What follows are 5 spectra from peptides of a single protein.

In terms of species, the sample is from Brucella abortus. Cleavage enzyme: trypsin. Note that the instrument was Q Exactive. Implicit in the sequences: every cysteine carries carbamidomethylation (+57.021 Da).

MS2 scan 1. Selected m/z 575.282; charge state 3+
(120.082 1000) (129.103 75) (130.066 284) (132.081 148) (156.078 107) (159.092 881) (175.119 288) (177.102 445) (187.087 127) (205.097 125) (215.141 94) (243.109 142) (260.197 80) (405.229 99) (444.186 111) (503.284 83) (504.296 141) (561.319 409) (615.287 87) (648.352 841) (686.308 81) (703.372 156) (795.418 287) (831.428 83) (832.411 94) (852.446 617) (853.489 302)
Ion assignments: 175.12: y1 +R, 405.23: y3 +MV, 504.30: y4 +V, 561.32: y5 +G, 648.35: y6 +S, 795.42: y7 +F, 852.45: y8 +G, 686.31: b6, 215.14: a2, 177.10: GF-CO internal, 205.10: GF internal, 444.19: DAWA internal, 120.08: F immonium, 159.09: W immonium
Best hit: LEDAWAWGFSGVMVR
Est. probability: 99%
Also possible: none

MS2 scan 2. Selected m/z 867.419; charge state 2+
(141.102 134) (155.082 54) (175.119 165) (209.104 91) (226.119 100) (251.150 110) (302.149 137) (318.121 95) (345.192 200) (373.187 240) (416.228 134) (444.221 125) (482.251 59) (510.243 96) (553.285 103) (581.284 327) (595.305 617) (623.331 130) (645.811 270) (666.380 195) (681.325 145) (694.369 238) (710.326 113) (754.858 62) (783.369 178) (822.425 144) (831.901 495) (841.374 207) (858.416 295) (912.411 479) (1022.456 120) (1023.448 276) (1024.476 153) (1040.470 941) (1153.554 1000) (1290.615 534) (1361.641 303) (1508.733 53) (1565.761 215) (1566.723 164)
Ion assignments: 175.12: y1 +R, 595.31: y4 +FLC, 710.33: y5 +D, 841.37: y6 +M, 912.41: y7 +A, 1040.47: y8 +Q, 1153.55: y9 +L, 1290.62: y10 +H, 645.81: y10++, 1361.64: y11 +A, 681.33: y11++, 1508.73: y12 +F, 754.86: y12++, 1565.76: y13 +G, 783.37: y13++, 831.90: y14++ +P, 226.12: b3 +APG, 373.19: b4 +F, 444.22: b5 +A, 581.28: b6 +H, 694.37: b7 +L, 822.43: b8 +Q, 318.12: y2-NH3, 1022.46: y8-H2O, 1023.45: y8-NH3, 141.10: a2, 345.19: a4, 416.23: a5, 858.42: precursor-H2O++, 155.08: PG internal, 209.10: AH internal, 251.15: HL internal, 302.15: PGF internal, 623.33: PGFAHL internal
Best hit: APGFAHLQAMDFLCR
Est. probability: 99%
Also possible: none

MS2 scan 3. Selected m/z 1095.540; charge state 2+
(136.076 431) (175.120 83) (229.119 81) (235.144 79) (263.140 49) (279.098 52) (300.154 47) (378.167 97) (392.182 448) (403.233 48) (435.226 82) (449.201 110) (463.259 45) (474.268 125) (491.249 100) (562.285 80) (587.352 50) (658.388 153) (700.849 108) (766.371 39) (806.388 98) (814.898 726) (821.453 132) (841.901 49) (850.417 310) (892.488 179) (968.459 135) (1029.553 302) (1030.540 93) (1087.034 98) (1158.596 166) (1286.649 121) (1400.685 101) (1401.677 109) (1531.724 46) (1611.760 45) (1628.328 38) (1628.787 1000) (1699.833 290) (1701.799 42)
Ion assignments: 175.12: y1 +R, 403.23: y3 +VE, 474.27: y4 +A, 587.35: y5 +L, 658.39: y6 +A, 821.45: y7 +Y, 892.49: y8 +A, 1029.55: y9 +H, 1158.60: y10 +E, 1286.65: y11 +Q, 1400.69: y12 +N, 700.85: y12++, 1531.72: y13 +M, 766.37: y13++, 1628.79: y14 +P, 814.90: y14++, 1699.83: y15 +A, 850.42: y15++, 229.12: b2 +LD, 392.18: b3 +Y, 491.25: b4 +V, 562.29: b5 +A, 1611.76: y14-NH3, 806.39: y14-NH3++, 841.90: y15-NH3++, 463.26: a4, 1087.03: precursor-NH3++, 235.14: YV-CO internal, 263.14: YV internal, 279.10: DY internal, 300.15: AVE internal, 378.17: DYV internal, 449.20: DYVA internal, 136.08: Y immonium, 1401.68: y12 13C
Best hit: LDYVAPMNQEHAYALAVER
Est. probability: 99%
Also possible: none

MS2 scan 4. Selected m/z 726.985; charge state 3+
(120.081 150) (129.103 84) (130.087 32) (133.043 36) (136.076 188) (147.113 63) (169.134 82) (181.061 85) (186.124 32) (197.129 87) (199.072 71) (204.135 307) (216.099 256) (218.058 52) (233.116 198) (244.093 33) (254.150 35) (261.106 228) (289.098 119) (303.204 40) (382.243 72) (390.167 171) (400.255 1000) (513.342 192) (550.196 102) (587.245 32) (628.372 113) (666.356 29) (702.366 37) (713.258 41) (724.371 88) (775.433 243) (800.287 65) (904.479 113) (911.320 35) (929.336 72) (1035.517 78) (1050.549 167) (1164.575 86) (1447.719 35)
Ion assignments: 147.11: y1 +K, 204.14: y2 +G, 303.20: y3 +V, 400.26: y4 +P, 513.34: y5 +I, 628.37: y6 +D, 775.43: y7 +F, 904.48: y8 +E, 1035.52: y9 +M, 1164.58: y10 +E, 216.10: b2 +SQ, 129.10: y1-H2O, 130.09: y1-NH3, 186.12: y2-H2O, 382.24: y4-H2O, 199.07: b2-NH3, 587.25: b5-H2O, 911.32: b7-NH3, 169.13: PV-CO internal, 197.13: PV internal, 254.15: PVG internal, 390.17: PYE internal, 550.20: PYEC internal, 713.26: PYECY internal, 120.08: F immonium, 133.04: C(cam) immonium, 136.08: Y immonium
Best hit: SQPYECYSEMEFDIPVGK
Est. probability: 99%
Also possible: none

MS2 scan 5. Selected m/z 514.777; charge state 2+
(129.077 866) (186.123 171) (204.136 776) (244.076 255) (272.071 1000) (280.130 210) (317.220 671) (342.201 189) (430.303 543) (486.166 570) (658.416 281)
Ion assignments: 204.14: y2 +GK, 317.22: y3 +L, 430.30: y4 +L, 658.42: y6 +DL, 272.07: b2 +[Gln->pyro-Glu]-QC, 486.17: b4 +VD, 186.12: y2-H2O, 244.08: a2, 342.20: DLL internal
Best hit: [Gln->pyro-Glu]-QCVDLLLGK
Est. probability: 99%
Also possible: none

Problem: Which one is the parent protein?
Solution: NADH-quinone oxidoreductase subunit D (nuoD, Q57DU8).

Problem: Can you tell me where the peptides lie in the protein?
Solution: LDYVAPMNQEHAYALAVER (68-86), LEDAWAWGFSGVMVR (209-223), SQPYECYSEMEFDIPVGK (234-251), QCVDLLLGK (275-283), APGFAHLQAMDFLCR (359-373).

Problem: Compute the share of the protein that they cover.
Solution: The peptides cover 76 of the 396 residues, i.e. 19%.